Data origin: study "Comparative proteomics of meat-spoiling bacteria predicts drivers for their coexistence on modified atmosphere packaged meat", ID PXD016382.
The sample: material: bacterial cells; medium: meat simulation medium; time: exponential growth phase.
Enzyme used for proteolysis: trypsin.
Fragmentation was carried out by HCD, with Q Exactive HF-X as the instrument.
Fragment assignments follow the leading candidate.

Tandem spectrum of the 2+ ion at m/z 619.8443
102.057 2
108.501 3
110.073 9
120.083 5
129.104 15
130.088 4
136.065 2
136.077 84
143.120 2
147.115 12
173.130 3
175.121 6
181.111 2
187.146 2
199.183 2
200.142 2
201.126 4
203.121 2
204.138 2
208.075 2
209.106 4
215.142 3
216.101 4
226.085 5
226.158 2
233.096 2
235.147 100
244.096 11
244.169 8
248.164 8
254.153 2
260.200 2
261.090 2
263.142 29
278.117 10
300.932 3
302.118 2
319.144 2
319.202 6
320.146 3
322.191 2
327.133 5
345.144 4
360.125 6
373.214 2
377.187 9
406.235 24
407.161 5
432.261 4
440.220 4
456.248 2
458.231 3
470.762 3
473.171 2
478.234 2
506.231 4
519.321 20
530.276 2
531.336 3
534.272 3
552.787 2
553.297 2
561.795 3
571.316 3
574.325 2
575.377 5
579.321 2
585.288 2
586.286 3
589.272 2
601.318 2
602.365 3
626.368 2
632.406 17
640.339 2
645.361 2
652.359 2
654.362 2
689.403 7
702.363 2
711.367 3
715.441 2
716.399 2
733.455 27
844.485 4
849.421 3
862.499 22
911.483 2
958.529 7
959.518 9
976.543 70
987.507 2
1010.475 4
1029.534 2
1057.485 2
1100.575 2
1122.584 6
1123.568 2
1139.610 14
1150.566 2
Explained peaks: 147.12 = y1, 248.16 = y2, 319.20 = y3, 406.24 = y4, 519.32 = y5, 632.41 = y6, 733.46 = y7, 862.50 = y8, 976.54 = y9, 1139.61 = y10, 263.14 = b2, 377.19 = b3, 506.23 = b4, 129.10 = y1-H2O, 130.09 = y1-NH3, 715.44 = y7-H2O, 844.49 = y8-H2O, 958.53 = y9-H2O, 959.52 = y9-NH3, 1122.58 = y10-NH3, 561.80 = y10-NH3++, 589.27 = b5-H2O, 235.15 = a2, 478.23 = a4, 173.13 = int. LS-CO, 187.15 = int. TI-CO, 201.13 = int. LS, 215.14 = int. TI, 216.10 = int. NE-CO, 226.09 = int. NE-H2O, 244.10 = int. NE, 278.12 = int. YN, 327.13 = int. NET-H2O, 345.14 = int. NET, 373.21 = int. LSAT, 407.16 = int. YNE, 458.23 = int. NETI, 102.06 = imm E, 136.08 = imm Y
Match: VYNETILSATK
Confidence in the match: 0.99
Modified residues: none
Precursor error: +15.0 ppm
Share of listed intensity explained: 77%
Bonds covered: 10 of 10
Observed mass: 1237.674 Da